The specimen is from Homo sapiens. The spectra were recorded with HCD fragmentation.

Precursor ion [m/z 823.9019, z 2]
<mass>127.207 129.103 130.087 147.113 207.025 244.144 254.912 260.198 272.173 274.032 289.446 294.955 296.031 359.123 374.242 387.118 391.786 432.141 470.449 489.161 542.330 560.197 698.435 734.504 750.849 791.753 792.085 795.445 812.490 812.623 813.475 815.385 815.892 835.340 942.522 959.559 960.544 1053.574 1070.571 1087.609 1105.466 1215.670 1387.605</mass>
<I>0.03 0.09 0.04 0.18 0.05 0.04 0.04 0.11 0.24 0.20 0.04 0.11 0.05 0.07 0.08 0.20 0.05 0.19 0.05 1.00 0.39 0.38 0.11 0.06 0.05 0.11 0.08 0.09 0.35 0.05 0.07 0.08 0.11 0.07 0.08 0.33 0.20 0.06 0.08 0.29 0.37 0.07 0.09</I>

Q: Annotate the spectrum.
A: 147.113 [y1+ +K]; 260.198 [y2+ +L]; 374.242 [y3+ +N]; 542.330 [y5+ +PA]; 698.435 [y6+ +R]; 959.559 [y8+ +FN]; 1087.609 [y9+ +Q]; 1215.670 [y11+ +GA]; 835.340 [b7+]; 1105.466 [b9+ +NR]; 1387.605 [b12+ +PAN]; 750.849 [b13++ +L]; 129.103 [y1-H2O+]; 130.087 [y1-NH3+]; 795.445 [y7-NH3+]; 942.522 [y8-NH3+]; 1070.571 [y9-NH3+]; 815.385 [precursor-NH3++]; 815.892 [precursor-NH3++ M+1]

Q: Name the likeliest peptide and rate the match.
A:
1) (+43.01)-N(+0.98)IC(+57.02)GAQFNRPANLK, probability 90%

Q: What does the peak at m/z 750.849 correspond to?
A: The peak at m/z 750.849 is assigned to b13++, which represents the first 13 residues (NICGAQFNRPANL), charge 2+.